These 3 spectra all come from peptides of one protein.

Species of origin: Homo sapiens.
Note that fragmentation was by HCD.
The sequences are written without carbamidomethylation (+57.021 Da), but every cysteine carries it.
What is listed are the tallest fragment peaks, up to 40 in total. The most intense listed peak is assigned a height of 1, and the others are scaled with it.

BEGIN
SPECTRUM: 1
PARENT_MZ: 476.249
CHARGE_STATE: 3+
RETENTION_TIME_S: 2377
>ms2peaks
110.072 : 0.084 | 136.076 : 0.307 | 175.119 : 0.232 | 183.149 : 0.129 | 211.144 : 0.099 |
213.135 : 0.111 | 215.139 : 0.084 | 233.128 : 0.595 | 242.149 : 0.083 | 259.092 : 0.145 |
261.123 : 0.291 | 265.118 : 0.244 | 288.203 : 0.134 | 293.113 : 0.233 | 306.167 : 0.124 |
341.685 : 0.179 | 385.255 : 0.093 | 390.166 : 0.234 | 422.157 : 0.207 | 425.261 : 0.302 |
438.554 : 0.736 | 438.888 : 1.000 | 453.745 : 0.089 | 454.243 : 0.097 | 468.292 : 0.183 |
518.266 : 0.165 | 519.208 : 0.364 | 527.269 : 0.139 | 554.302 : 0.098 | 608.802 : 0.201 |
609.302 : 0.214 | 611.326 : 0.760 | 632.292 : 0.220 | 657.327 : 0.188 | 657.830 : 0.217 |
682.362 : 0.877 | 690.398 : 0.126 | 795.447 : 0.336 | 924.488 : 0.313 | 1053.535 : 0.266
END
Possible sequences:
#1 IPYQ(+0.98)EIAGEHLR	very strong
Peak assignments: 110.072 (H immonium); 136.076 (Y immonium); 175.119 (y1); 183.149 (a2); 211.144 (b2); 213.135 (y3^2); 233.128 (internal PY-CO); 242.149 (internal IAG); 259.092 (internal Q(+0.98)E); 261.123 (internal PY); 265.118 (internal YQ(+0.98)-CO); 288.203 (y2); 293.113 (internal YQ(+0.98)); 306.167 (y5^2); 341.685 (y6^2); 390.166 (internal PYQ(+0.98)); 422.157 (internal YQ(+0.98)E); 425.261 (y3); 438.554 (y11^3); 438.888 (y11^3 iso1); 453.745 (y8-H2O^2); 454.243 (y8-H2O^2 iso1); 518.266 (y9-H2O^2); 519.208 (internal PYQ(+0.98)E); 527.269 (y9^2); 554.302 (y4); 608.802 (y10^2); 609.302 (y10^2 iso1); 611.326 (y5); 632.292 (b5); 657.327 (y11^2); 657.830 (y11^2 iso1); 682.362 (y6); 795.447 (y7); 924.488 (y8); 1053.535 (y9)

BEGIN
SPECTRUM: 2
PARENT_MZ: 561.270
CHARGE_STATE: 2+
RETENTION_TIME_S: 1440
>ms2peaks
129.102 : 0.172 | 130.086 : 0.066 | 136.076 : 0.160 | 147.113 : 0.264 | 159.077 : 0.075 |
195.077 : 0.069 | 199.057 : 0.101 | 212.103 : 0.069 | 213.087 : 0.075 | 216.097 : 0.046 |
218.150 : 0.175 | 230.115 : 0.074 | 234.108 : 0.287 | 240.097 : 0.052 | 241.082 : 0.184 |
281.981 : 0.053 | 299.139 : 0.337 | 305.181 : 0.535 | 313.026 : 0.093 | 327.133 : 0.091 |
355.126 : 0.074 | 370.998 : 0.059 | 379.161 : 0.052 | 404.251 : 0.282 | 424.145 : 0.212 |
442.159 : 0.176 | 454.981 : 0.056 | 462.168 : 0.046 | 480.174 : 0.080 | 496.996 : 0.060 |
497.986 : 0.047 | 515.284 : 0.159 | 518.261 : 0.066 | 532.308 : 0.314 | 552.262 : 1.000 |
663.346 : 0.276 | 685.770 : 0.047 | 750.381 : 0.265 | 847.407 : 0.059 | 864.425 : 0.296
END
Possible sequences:
#1 QENSMQVSAK	strong
Peak assignments: 129.102 (y1-H2O); 130.086 (y1-NH3); 147.113 (y1); 159.077 (internal SA); 218.150 (y2); 230.115 (a2); 240.097 (b2-H2O); 241.082 (b2-NH3); 305.181 (y3); 355.126 (b3-NH3); 404.251 (y4); 442.159 (b4-NH3); 462.168 (internal ENSM); 515.284 (y5-NH3); 532.308 (y5); 552.262 (p-H2O^2); 663.346 (y6); 750.381 (y7); 864.425 (y8)

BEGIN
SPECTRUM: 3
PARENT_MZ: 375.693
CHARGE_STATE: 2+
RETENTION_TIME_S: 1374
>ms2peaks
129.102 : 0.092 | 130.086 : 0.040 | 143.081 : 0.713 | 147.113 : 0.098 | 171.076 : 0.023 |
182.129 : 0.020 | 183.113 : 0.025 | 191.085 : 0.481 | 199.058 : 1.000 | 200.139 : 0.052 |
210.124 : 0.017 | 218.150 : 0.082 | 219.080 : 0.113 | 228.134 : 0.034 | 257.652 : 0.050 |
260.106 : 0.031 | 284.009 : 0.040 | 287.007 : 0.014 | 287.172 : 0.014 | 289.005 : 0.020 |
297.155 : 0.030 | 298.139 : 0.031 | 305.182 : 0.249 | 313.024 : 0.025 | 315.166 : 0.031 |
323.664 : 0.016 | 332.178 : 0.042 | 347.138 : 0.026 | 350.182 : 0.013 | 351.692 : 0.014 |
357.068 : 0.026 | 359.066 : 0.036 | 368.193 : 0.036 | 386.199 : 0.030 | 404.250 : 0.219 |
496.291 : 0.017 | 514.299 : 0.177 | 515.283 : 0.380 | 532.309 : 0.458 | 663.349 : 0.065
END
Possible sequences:
#1 SMQVSAK	very strong
Peak assignments: 129.102 (y1-H2O); 130.086 (y1-NH3); 147.113 (y1); 191.085 (a2); 200.139 (y2-H2O); 218.150 (y2); 219.080 (b2); 228.134 (internal QV); 257.652 (y5-H2O^2); 260.106 (internal MQ); 287.172 (y3-H2O); 297.155 (internal QVS-H2O); 305.182 (y3); 315.166 (internal QVS); 323.664 (y6-NH3^2); 332.178 (y6^2); 347.138 (b3); 404.250 (y4); 514.299 (y5-H2O); 515.283 (y5-NH3); 532.309 (y5); 663.349 (y6)

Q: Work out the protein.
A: Glypican-6 (GPC6, Q9Y625).

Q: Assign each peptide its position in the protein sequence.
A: IPYQEIAGEHLR (47-58), QENSMQVSAK (327-336), SMQVSAK (330-336).

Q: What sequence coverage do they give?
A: 4%, that is 22 of 555 residues.